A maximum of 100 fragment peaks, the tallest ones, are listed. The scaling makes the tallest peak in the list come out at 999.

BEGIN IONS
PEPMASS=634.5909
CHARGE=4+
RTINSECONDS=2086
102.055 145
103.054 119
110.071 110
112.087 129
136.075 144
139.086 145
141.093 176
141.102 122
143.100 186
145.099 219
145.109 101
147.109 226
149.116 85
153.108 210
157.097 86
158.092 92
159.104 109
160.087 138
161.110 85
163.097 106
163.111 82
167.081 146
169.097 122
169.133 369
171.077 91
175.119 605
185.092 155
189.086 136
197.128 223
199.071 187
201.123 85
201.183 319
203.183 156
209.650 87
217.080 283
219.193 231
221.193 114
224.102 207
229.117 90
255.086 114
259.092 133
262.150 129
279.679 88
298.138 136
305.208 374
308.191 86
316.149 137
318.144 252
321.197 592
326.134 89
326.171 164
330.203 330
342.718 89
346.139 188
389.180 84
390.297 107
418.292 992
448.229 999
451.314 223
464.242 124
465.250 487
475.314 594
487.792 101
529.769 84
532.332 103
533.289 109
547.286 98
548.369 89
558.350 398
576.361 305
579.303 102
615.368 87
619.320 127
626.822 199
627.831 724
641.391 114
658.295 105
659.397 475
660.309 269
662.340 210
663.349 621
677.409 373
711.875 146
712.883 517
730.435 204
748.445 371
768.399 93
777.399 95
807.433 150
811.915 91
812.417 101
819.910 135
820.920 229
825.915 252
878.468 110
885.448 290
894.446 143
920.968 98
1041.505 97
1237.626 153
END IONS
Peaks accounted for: 448.229 [y3], 418.292 [b1], 627.831 [y10++], 663.349 [y11++], 175.119 [y1], 475.314 [b2], 712.883 [y12++], 465.250 [y7++], 659.397 [b4-H2O], 558.350 [b3-H2O], 677.409 [b4], 748.445 [b5], 169.133 [int PV-CO], 576.361 [b3], 885.448 [y15-H2O++], 217.080 [int SE], 660.309 [y5], 820.920 [y14++], 197.128 [int PV], 730.435 [b5-H2O], 199.071 [int SE-H2O], 326.171 [int PVE], 1237.626 [y10-NH3], 102.055 [imm E], 894.446 [y15++], 316.149 [int SEV], 298.138 [int SEV-H2O], 189.086 [int SE-CO], 112.087 [imm R-NH3], 262.150 [y2], 619.320 [y10-NH3++], 141.102 [int AP-CO], 169.097 [int AP], 390.297 [a1], 579.303 [y9++], 812.417 [y14-NH3++], 920.968 [y16-H2O++], 1041.505 [y8-NH3], 777.399 [y13++], 768.399 [y13-H2O++], 158.092 [y1-NH3], 811.915 [y14-H2O++], 229.117 [int EV], 548.369 [a3], 201.123 [int EV-CO], 529.769 [y8++]
Matches:
1. (+304.21)-LGTTAFSEVAPVELRPDWSR (confidence 99%)
Calculated monoisotopic mass: 2534.3436 Da
Bond coverage: 17 of 19
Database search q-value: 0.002
Protein: Phycobilisome rod linker polypeptide (cpcC1, B0JHB8)
Location: 10-29
Precursor neutral mass: 2534.334 Da
Stretches of unproven order: L14-R15, P16-D17

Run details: organism=Microcystis aeruginosa. Sample conditions: strain: FACHB-905; material: cells; medium: BG-11 with varied phosphorus; time: 7 days; mixed conditions: phosphorus 5.4 mg/L (2 replicates), 0.054 mg/L (3 replicates), 0 mg/L (3 replicates); fraction: SCX fraction 9. Peptides were produced with trypsin as the protease. Instrument and fragmentation method: Q Exactive HF, HCD.